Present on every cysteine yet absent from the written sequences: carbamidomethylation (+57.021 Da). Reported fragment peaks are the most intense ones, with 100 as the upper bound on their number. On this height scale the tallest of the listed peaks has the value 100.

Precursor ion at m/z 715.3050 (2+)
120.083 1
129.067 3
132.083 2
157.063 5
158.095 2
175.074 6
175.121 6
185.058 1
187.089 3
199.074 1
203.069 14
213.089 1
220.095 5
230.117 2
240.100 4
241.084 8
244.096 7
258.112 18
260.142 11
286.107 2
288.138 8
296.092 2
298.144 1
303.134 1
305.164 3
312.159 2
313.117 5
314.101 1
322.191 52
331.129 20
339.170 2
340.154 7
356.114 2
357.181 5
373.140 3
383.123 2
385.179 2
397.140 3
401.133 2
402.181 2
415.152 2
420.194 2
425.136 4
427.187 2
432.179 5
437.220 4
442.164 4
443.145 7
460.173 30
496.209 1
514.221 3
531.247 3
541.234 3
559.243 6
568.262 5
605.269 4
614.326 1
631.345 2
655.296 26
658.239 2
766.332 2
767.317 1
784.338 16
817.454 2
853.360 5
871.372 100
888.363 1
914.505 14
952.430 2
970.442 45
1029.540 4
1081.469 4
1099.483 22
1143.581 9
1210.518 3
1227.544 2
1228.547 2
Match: SDQEVSESMDFR
Probability correct: 99%
Molecular formula: C57H88N16O25S
Theoretical neutral mass: 1428.5827 Da
Precursor mass error: +8.9 ppm
Matched intensity: 79%
Protein: Proto-oncogene c-Rel (REL, Q04864)
Residues: 267-278
Neutral mass: 1428.595 Da
Interpreted peaks: 120.083: imm(F), 158.095: y1-NH3, 175.074: a2, 175.121: y1, 185.058: b2-H2O, 203.069: b2, 230.117: internal QE-CO, 240.100: internal QE-H2O, 244.096: internal DQ, 258.112: internal QE, 303.134: a3, 305.164: y2-NH3, 313.117: b3-H2O, 314.101: b3-NH3, 322.191: y2, 331.129: b3, 339.170: internal QEV-H2O, 357.181: internal QEV, 373.140: internal DQE, 420.194: y3-NH3, 427.187: y7-H2O++, 432.179: a4, 437.220: y3, 442.164: b4-H2O, 443.145: b4-NH3, 460.173: b4, 531.247: a5, 541.234: b5-H2O, 559.243: b5, 568.262: y4, 605.269: y10-H2O++, 655.296: y5, 766.332: y6-H2O, 767.317: y6-NH3, 784.338: y6, 853.360: y7-H2O, 871.372: y7, 952.430: y8-H2O, 970.442: y8, 1081.469: y9-H2O, 1099.483: y9, 1210.518: y10-NH3, 1227.544: y10, 1228.547: y10 isotope

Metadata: Species of origin: Homo sapiens. Precursor fragmentation: HCD.